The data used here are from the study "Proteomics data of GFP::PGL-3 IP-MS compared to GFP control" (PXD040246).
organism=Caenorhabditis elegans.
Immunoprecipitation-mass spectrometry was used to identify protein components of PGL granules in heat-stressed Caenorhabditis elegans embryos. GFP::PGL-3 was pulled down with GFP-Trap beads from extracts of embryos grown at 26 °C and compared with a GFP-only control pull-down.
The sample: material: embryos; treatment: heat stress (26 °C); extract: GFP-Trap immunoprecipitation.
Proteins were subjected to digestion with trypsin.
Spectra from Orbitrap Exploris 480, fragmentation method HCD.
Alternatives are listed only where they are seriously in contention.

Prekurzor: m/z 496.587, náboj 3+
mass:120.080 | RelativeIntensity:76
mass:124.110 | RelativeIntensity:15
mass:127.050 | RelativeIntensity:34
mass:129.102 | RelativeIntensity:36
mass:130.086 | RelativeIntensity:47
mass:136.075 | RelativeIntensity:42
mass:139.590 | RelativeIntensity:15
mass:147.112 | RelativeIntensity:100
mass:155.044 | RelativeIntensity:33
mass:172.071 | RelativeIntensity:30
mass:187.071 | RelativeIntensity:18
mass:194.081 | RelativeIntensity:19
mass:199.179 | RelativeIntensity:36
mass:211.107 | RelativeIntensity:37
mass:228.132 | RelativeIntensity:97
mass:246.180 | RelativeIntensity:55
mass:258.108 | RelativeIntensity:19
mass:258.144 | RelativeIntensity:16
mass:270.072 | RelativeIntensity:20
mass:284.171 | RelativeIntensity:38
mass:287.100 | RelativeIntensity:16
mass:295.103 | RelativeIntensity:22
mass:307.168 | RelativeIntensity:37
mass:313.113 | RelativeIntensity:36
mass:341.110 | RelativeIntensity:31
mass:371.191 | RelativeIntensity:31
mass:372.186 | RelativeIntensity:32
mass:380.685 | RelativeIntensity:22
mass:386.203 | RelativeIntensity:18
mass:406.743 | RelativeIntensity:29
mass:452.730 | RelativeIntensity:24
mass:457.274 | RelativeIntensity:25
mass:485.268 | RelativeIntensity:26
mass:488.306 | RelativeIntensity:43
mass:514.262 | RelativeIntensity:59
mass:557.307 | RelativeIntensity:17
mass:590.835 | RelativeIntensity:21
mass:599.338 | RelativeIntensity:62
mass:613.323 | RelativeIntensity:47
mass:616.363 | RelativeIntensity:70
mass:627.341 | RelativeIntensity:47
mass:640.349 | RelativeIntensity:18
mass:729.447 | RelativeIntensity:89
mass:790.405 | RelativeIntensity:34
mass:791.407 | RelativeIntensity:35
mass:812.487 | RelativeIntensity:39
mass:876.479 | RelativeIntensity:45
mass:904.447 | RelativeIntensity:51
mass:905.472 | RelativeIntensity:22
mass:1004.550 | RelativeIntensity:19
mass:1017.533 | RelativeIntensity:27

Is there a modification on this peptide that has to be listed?
No, there is none to report.

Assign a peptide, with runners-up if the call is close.
GNDALLNYLTEHK
Estimated confidence: 99%

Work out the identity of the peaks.
* 147.112 = y1
* 514.262 = y4
* 904.447 = y7
* 627.341 = y5
* 130.086 = y1-NH3
* 136.075 = Y immonium
* 284.171 = y2
* 129.102 = y1-H2O
* 791.407 = y6 isotope
* 790.405 = y6
* 155.044 = b2-NH3
* 341.110 = b4-NH3
* 172.071 = b2
* 1017.533 = y8
* 452.730 = y7++
* 270.072 = b3-NH3
* 557.307 = y9-NH3++
* 287.100 = b3

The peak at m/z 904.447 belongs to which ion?
The ion y7 accounts for m/z 904.447: the last 7 residues (NYLTEHK), charge 1+.

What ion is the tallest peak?
That's y1 at m/z 147.112, in other words the last residue (K), charge 1+.